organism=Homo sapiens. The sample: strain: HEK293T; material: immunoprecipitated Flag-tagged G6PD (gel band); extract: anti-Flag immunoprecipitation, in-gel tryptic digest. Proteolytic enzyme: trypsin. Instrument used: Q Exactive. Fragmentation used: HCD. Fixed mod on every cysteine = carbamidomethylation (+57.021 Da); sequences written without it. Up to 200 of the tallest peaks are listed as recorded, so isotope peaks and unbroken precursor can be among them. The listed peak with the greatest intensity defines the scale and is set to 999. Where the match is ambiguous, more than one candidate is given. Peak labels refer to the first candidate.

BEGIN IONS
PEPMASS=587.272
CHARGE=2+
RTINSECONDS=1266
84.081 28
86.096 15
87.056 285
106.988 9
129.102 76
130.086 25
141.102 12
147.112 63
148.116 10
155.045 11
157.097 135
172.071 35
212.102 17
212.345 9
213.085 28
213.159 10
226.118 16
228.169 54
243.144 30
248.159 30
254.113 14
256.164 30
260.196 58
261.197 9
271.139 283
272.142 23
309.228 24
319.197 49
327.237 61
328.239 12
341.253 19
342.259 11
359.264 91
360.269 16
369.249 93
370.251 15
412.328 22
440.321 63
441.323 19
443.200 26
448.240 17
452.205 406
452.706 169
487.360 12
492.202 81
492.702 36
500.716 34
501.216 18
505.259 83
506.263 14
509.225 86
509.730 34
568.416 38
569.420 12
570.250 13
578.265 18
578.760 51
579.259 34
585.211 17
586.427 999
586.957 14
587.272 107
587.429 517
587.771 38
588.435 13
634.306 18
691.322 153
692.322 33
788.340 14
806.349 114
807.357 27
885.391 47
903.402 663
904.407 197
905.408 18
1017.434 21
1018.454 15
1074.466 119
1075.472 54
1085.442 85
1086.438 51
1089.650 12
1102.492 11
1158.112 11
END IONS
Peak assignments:
K-NH3 immonium: 84.081
N immonium: 87.056
a(2): 129.102
y(1)-NH3: 130.086
y(1): 147.112
y(1) isotope: 148.116
b(2): 157.097
internal-GN: 172.071
internal-NP: 212.102
internal-PD: 213.085
a(3): 243.144
y(2): 248.159
b(3)-NH3: 254.113
b(3): 271.139
b(3) isotope: 272.142
y(3): 319.197
y(9)-H2O++: 443.200
y(4): 448.240
y(9)++: 452.205
y(9)++ isotope: 452.706
y(10)-NH3++: 500.716
y(10)-NH3++ isotope: 501.216
y(5): 505.259
y(5) isotope: 506.263
y(10)++: 509.225
y(10)++ isotope: 509.730
precursor-H2O++: 578.265
precursor-NH3++: 578.760
precursor-NH3++ isotope: 579.259
internal-PDGEGE: 585.211
precursor++: 587.272
precursor++ isotope: 587.771
y(6): 634.306
y(7): 691.322
y(7) isotope: 692.322
y(8)-H2O: 788.340
y(8): 806.349
y(8) isotope: 807.357
y(9)-H2O: 885.391
y(9): 903.402
y(9) isotope: 904.407
y(9) 2nd isotope: 905.408
y(11): 1074.466
y(11) isotope: 1075.472
Sequence: VGNPDGEGEATK
Confidence in the match: confident, 99%
PTMs: none; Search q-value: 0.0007; Observed mass: 1172.529 Da; Specificity: one end was not made by the enzyme; Stretches of unproven order: none